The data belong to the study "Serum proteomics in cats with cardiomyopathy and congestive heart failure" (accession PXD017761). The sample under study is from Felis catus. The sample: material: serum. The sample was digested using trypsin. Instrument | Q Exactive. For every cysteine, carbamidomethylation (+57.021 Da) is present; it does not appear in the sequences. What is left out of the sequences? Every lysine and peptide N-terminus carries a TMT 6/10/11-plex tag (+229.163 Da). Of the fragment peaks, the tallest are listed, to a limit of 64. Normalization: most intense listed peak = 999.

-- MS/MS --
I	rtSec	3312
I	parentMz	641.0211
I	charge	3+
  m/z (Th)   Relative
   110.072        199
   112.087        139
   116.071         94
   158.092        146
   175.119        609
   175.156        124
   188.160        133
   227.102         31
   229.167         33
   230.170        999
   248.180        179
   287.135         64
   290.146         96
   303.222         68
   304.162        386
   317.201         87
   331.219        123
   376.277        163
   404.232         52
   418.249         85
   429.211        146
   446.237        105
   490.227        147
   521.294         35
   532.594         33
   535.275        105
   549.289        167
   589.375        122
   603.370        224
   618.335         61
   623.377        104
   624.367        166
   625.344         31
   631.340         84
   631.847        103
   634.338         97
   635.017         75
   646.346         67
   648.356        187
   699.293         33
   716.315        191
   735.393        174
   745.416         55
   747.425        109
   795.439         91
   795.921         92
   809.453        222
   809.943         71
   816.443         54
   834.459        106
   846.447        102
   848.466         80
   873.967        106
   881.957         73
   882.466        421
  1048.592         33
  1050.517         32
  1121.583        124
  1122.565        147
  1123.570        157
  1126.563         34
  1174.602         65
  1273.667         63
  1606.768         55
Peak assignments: [(230.170, "intact tag"), (175.119, "y1"), (304.162, "y2"), (603.370, "b7(2+)"), (809.453, "b11(2+)"), (716.315, "y6"), (648.356, "b4"), (549.289, "b3"), (490.227, "y4"), (158.092, "y1-NH3"), (112.087, "R-NH3 immonium"), (331.219, "b1"), (747.425, "b5"), (873.967, "b12(2+)"), (795.921, "y12(2+)"), (418.249, "b2"), (848.466, "b6"), (635.017, "precursor-H2O(3+)"), (303.222, "a1"), (287.135, "y2-NH3"), (521.294, "a3"), (699.293, "y6-NH3")]
Ranked matches: {"TSMVVTKPEGEER": "99%"}
Elemental formula: C76[13C]8H143N19[15N]2O27S
Theoretical neutral mass: 1920.0392 Da
Mass error: +1.2 ppm
Matched intensity: 50%
Bond coverage: 10 of 12
Peptide ends: one end was not made by the enzyme
Order not shown by the fragments: P8-E9, G10-E11